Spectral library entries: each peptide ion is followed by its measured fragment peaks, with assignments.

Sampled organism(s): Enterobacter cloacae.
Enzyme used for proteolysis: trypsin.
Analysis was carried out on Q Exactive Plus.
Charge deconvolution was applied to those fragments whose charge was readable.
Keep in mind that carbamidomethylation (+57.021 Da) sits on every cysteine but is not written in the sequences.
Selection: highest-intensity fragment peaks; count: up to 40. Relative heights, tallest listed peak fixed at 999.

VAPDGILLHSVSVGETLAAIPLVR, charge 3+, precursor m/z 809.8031
171.113	68	b2
175.120	95	y1
213.088	60	internal-PD
270.109	80	internal-PDG
288.119	55	internal-GET
355.198	53	a4
383.193	62	b4
467.299	80	y4-17
484.326	501	y4
597.410	253	y5
640.428	128	?
668.448	600	y6
739.486	999	y7
816.444	243	?
833.457	73	?
852.570	268	y8
914.512	62	?
932.515	85	?
953.622	146	y9
1001.546	89	?
1003.557	72	b10
1019.556	139	?
1060.514	71	?
1083.616	62	?
1100.611	103	?
1118.623	113	?
1131.546	72	?
1139.682	211	y11
1175.641	114	?
1189.663	61	b12
1304.692	190	?
1325.794	54	y13
1387.726	319	?
1405.736	194	?
1458.767	100	?
1490.835	71	?
1552.854	149	?
1557.834	74	b16-18
1648.939	58	y16
2257.297	119	y22
Confidence: secure, 99%